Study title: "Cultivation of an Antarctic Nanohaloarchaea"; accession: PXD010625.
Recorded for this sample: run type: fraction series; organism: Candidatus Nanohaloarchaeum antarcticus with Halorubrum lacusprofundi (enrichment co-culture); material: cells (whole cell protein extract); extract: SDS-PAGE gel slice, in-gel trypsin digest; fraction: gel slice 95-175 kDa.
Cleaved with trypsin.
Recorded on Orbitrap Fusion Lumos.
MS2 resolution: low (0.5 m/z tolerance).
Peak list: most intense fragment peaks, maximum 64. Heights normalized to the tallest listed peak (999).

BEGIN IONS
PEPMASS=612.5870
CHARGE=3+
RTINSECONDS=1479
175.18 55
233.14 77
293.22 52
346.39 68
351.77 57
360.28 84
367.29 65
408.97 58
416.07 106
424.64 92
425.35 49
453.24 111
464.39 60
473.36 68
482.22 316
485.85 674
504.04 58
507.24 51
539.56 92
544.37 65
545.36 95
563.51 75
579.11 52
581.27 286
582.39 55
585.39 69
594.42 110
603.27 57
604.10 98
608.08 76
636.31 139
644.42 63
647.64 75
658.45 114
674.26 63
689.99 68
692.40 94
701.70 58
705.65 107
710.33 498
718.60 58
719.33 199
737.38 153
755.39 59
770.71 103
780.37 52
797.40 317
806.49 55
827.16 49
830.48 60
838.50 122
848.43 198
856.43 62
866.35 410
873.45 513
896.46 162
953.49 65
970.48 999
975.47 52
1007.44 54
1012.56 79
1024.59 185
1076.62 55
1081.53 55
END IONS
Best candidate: NDHDPGTEPYEQYDR
Conf.: very strong, 99%
Modified residues: none
Molecular formula: C77H106N22O31
Precursor mass error: -0.1 ppm
Share of listed intensity explained: 59%
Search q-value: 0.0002
Precursor neutral mass: 1834.739 Da
Order taken from the database: N1-H3, D4-G6, Y13-D14
Fragment annotation:
  175.18 y1
  360.28 b7-H2O²⁺
  367.29 b3
  424.64 b8-H2O²⁺
  453.24 y3
  482.22 b4 or b9²⁺
  485.85 y7²⁺
  581.27 y4
  582.39 y4 iso1
  636.31 b6
  692.40 b12²⁺ or y5-H2O
  710.33 y5
  719.33 b7-H2O
  737.38 b7
  848.43 b8-H2O
  856.43 y6-NH3
  866.35 b8
  873.45 y6
  953.49 y7-NH3
  970.48 y7
  1081.53 y8-H2O